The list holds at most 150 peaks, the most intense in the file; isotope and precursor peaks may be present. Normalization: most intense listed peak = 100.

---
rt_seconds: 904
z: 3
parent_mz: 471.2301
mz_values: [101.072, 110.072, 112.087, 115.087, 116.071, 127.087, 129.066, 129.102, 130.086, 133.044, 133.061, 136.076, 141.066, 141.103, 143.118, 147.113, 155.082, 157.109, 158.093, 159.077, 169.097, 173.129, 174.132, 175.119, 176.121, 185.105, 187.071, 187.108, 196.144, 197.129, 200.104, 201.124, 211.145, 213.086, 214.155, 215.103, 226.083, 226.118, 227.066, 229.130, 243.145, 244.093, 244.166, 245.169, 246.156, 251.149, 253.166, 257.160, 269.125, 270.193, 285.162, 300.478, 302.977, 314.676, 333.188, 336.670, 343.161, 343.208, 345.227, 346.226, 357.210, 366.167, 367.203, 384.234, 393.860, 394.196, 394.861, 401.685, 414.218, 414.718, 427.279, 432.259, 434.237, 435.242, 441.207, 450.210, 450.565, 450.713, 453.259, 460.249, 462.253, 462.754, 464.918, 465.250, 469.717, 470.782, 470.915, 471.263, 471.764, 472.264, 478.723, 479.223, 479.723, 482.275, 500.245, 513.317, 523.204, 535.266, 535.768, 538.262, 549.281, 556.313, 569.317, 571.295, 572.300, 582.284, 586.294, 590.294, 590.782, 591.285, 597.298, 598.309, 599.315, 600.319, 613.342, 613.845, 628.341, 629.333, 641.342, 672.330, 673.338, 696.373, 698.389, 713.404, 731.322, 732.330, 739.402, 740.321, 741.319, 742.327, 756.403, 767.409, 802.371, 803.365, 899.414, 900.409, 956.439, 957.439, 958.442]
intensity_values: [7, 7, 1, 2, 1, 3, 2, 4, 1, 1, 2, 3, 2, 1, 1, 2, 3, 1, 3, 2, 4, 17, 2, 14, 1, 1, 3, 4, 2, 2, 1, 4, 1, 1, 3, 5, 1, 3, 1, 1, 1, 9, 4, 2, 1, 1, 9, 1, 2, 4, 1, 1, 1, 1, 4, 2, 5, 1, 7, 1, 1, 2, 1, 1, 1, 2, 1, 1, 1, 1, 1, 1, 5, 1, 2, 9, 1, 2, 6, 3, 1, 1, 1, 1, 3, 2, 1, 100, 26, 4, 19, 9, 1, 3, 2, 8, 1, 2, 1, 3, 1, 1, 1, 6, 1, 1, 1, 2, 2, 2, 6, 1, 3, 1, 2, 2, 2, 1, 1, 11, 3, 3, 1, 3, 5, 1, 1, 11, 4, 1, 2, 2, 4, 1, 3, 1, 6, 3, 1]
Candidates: {"VDQIGPAC[Carbamidomethyl]HTGTR": "near certain, 99%"}
Mods: carbamidomethylation on C8; Molecular formula: C57H94N20O20S; Matched intensity: 29%; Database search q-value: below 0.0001; Protein: Phosphoribosyl-AMP cyclohydrolase (hisI, Q0RFX5); Residues: 95-107; Measured neutral mass: 1410.668 Da; Stretches of unproven order: V1-D2, G11-T12
Identified fragments:
101.072	immonium Q
110.072	immonium H
112.087	immonium R-NH3
133.044	immonium C(cam)
157.109	y1-H2O
158.093	y1-NH3
175.119	y1
176.121	y1 isotope
187.108	a2
215.103	b2
226.118	internal GPA
333.188	y3
343.161	b3
366.167	y6++
401.685	y7++
434.237	y4
435.242	y4 isotope
441.207	y8-H2O++
450.210	y8++
450.713	y8++ isotope
478.723	y9++
479.223	y9++ isotope
479.723	y9++ 2nd isotope
535.266	y10++
535.768	y10++ isotope
571.295	y5
572.300	y5 isotope
590.294	y11-H2O++
590.782	y11-NH3++
591.285	y11-NH3++ isotope
731.322	y6
732.330	y6 isotope
802.371	y7
899.414	y8
956.439	y9
957.439	y9 isotope
958.442	y9 2nd isotope
Probably mixed in: IRPDDVAR, 2+, precursor 471.26. Ions: y2 246.156, b2 270.193, y3 345.227, y4 460.249, b4 482.275, b5 597.298, y6 672.330, b6 696.373, b7 767.409

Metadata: The sample was sourced from Frankia alni ACN14a. Recorded for this sample: strain: ACN14a. Protease used: trypsin. MS used: Q Exactive.